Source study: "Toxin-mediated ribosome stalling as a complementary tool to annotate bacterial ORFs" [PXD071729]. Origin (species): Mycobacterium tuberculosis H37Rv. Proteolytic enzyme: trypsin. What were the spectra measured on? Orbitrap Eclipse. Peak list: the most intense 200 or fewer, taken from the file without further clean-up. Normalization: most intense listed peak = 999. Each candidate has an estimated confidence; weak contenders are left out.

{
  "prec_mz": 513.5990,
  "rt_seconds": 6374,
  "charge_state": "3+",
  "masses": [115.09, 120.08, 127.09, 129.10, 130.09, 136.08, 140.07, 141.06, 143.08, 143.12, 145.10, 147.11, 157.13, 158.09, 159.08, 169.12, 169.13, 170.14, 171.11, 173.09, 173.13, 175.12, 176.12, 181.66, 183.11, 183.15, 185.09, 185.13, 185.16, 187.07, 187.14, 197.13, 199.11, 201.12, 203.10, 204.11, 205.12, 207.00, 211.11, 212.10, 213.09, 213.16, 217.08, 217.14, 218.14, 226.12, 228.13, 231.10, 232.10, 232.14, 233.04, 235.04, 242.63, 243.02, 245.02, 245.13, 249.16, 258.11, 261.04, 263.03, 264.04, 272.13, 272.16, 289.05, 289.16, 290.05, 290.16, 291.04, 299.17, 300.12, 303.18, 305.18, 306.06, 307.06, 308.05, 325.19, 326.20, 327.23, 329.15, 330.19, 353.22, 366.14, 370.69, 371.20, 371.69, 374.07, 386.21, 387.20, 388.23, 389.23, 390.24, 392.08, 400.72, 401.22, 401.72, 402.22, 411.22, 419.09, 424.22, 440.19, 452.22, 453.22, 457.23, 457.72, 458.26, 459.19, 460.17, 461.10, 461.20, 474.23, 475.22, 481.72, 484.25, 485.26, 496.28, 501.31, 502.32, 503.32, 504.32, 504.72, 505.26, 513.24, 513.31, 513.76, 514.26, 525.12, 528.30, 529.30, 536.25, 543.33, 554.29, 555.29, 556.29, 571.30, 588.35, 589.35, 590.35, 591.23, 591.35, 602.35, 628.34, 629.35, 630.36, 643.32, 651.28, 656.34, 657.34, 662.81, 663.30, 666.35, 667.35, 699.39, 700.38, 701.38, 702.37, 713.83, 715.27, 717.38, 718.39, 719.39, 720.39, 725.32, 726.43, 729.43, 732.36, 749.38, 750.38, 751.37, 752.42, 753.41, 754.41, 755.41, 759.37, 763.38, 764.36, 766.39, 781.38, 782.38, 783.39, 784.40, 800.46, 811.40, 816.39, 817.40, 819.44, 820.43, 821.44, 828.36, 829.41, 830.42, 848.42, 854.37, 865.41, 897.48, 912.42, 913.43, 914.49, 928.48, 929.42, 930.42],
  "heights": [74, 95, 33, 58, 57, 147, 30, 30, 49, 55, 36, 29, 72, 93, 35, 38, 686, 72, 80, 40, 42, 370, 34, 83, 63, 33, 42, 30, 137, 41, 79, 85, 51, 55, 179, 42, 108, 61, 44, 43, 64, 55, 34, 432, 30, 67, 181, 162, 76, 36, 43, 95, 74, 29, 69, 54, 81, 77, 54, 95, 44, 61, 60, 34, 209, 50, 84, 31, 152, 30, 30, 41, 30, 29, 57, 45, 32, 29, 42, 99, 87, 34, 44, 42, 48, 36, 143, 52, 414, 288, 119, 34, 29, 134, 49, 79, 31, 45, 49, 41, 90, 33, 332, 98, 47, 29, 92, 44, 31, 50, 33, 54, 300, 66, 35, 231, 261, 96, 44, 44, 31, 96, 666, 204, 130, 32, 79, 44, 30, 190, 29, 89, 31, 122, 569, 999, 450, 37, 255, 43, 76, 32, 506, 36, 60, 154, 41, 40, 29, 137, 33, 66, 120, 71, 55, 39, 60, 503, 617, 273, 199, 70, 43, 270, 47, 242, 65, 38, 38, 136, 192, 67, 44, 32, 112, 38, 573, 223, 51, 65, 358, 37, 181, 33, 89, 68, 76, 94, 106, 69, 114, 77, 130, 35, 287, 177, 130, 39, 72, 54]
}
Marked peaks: 175.12 y1 +R, 387.20 y3 +PD, 484.25 y4 +P, 242.63 y4++, 555.29 y5 +A, 656.34 y6 +T, 784.40 y7 +Q, 897.48 y8 +I, 143.08 b2 +AA, 329.15 b4 +AD, 158.09 y1-NH3, 272.13 y2-H2O, 766.39 y7-H2O, 505.26 y9-NH3++, 115.09 a2, 176.12 y1 iso1, 485.26 y4 iso1, 556.29 y5 iso1, 657.34 y6 iso1
Best match: AAADALEIQTAPPDR (90%)
Mods: none | Formula: C65H107N19O24 | Intensity explained: 8% | Order not shown by the fragments: A3-D4, A5-E7, P13-D14
Another precursor seems to contribute: INAVSPSIAR, 2+, precursor 514.30. Ions: 228.13 b2, 299.17 b3, 543.33 y5, 630.36 y6, 729.43 y7, 800.46 y8